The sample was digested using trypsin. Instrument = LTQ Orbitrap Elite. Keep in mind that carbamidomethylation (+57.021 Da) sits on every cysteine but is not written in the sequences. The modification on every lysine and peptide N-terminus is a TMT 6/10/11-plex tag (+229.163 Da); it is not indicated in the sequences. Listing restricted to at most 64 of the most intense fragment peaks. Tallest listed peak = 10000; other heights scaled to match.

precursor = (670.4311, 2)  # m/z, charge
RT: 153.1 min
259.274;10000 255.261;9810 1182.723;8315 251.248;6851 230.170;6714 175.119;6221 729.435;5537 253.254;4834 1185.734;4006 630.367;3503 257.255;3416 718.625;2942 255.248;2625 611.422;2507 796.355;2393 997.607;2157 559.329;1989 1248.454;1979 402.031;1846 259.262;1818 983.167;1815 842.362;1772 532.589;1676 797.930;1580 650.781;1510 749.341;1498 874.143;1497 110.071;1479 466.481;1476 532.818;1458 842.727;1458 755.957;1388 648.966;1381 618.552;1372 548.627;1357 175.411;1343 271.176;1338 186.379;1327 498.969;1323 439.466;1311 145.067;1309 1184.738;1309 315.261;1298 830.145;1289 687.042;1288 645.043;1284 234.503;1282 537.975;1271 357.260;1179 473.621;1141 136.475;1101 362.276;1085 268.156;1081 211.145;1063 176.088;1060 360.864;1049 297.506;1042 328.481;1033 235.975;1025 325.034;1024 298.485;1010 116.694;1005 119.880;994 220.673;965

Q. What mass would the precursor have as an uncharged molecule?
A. The expression (m/z − 1.00728) × 2 evaluates to 1338.848 Da.

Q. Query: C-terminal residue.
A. Arginine (R).

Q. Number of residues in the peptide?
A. Its length is 10 residues.

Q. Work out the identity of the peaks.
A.
y_1 175.119
intact tag 230.170
y_2-NH3 271.176
a_1 315.261
b_3 559.329
y_5 611.422
b_4 630.367
b_5 729.435
y_9 997.607

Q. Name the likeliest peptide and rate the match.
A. LESAVPLLLR (confident, 98%)

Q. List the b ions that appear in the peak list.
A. b3, b4 and b5.

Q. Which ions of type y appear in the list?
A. y1, y5 and y9.

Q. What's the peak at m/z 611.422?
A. m/z 611.422: y_5, the last 5 residues (PLLLR), charge 1+.

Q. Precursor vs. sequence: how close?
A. theoretical_mz=670.4292; error=+2.9 ppm.